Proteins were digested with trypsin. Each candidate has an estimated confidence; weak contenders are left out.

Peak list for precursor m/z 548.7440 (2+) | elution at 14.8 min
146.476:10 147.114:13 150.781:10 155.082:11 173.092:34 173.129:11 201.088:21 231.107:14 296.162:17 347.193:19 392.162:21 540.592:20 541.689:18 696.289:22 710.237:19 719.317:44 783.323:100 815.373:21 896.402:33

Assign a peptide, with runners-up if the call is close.
EALSM[Oxidation]SDAEK
Certainty: 99%

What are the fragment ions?
147.114: y1; 347.193: y3; 696.289: y6; 783.323: y7; 392.162: y7^2; 896.402: y8; 201.088: b2; 296.162: b3-18; 173.092: a2

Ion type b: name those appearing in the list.
b2.

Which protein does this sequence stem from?
Probable alpha,alpha-trehalose-phosphate synthase [UDP-forming] 7 (TPS7, Q9LMI0), residues 502 to 511.